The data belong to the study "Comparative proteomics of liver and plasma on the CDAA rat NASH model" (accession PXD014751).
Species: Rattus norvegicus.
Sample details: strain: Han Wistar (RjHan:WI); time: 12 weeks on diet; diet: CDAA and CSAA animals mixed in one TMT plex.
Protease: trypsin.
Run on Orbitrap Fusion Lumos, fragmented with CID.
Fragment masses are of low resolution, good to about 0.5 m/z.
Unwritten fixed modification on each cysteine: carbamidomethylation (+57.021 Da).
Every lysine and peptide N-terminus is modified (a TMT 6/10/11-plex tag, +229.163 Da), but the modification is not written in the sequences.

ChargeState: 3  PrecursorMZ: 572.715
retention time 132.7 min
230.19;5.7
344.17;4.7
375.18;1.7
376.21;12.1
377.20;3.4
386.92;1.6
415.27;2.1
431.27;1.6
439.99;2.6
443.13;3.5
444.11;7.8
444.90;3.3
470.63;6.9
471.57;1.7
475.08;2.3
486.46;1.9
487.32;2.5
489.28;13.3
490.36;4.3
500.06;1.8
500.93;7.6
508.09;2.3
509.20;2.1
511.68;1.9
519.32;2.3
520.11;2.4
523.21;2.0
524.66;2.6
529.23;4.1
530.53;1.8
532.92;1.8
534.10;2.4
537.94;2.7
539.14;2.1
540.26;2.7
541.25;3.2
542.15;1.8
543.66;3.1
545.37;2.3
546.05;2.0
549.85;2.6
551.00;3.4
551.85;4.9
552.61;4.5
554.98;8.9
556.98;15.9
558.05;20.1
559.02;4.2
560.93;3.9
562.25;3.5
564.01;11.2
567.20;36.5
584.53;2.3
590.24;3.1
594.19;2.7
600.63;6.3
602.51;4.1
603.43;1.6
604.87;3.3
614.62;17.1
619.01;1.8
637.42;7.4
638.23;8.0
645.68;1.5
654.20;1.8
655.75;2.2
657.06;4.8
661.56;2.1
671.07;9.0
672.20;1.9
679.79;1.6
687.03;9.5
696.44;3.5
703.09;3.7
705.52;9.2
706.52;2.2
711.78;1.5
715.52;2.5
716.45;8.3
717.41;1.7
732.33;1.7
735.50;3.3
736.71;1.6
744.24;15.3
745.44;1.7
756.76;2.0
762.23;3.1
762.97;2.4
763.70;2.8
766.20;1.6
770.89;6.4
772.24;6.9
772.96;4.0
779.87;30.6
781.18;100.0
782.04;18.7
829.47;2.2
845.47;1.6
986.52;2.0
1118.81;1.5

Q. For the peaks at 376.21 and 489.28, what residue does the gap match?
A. The observed gap, 113.07, agrees with the residue mass of leucine or isoleucine (L/I), 113.08.

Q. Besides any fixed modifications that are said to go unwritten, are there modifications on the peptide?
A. Nope.

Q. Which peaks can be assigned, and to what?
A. 558.05 b6++ | 614.62 b7++ | 489.28 y2 | 376.21 y1 | 687.03 y8++ | 671.07 b8++ | 716.45 y4 | 500.93 b5++ | 637.42 y7++ | 344.17 b1 | 490.36 y2 13C | 602.51 y3 | 443.13 b2 | 377.20 y1 13C | 829.47 y5 | 717.41 y4 13C | 603.43 y3 13C

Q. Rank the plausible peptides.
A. NVSKLNILK
ID confidence: confident
Runners-up: none